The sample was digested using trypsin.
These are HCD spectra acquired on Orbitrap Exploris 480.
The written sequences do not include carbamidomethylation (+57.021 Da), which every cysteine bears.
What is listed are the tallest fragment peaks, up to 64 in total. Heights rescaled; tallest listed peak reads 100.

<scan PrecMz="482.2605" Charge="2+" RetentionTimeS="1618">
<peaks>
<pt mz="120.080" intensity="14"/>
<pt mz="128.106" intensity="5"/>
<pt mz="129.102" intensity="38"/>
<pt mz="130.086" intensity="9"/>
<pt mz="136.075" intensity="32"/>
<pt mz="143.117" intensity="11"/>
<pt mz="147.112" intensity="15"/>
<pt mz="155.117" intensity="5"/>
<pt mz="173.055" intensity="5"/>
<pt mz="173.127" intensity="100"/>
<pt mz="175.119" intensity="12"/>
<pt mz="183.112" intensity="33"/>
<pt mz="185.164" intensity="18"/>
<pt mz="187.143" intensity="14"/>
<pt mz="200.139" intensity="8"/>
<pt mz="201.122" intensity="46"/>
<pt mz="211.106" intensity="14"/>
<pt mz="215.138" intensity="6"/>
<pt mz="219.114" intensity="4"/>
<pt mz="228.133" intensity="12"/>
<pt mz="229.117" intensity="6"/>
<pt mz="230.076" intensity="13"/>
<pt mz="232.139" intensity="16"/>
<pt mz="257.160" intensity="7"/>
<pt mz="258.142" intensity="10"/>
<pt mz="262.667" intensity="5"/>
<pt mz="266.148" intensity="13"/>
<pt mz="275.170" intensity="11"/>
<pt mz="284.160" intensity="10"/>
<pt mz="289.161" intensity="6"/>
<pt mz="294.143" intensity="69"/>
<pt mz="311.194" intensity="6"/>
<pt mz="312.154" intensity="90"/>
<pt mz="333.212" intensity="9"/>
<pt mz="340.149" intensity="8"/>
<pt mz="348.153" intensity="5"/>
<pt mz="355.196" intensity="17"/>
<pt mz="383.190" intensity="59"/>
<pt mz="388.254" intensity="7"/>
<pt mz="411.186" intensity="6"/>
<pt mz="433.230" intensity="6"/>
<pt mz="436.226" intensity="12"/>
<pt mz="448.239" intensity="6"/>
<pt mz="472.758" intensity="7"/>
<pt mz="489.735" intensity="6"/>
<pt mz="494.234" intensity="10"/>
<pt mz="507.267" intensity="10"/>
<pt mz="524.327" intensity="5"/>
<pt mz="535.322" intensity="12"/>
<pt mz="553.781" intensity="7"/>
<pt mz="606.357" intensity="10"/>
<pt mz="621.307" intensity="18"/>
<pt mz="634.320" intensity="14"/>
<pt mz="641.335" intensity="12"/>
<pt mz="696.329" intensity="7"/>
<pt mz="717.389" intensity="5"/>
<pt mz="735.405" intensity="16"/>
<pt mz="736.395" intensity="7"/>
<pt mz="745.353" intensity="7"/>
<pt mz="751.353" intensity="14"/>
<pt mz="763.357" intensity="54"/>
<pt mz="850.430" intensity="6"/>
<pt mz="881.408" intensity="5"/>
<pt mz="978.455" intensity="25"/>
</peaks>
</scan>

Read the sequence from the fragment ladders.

Precursor: m/z 482.2605; charge: 2+; neutral mass: 962.506 Da.

We read the y series from the C-terminus, starting from water plus a proton (19.018):
y1 147.112: +128.094 = K
y2 275.170: +128.058 = Q
y3 388.254: +113.084 = L/I
y4 535.322: +147.068 = F
y5 606.357: +71.035 = A
y6 735.405: +129.048 = E
Gap from the last y ion to MH+: 228.11 = possibly D + L/I, or E + V, or M + P (order not shown)

From these steps alone: <gap 228.11>EAFLQK. Each L may be isoleucine.

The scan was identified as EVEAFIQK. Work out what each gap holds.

228.11 Da is EV, whose residues add up to 228.111.
Its calculated mass is 962.507 Da, and the precursor gives 962.506.

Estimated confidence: secure, 99%
Explained peaks:
- 201.122: a2
- 129.102: y1-H2O
- 735.405: y6
- 147.112: y1
- 211.106: b2-H2O
- 120.080: imm. F
- 535.322: y4
- 275.170: y2
- 606.357: y5
- 258.142: y2-NH3
- 130.086: y1-NH3
- 340.149: b3-H2O
- 257.160: y2-H2O
- 388.254: y3
- 229.117: b2
- 411.186: b4-H2O
- 717.389: y6-H2O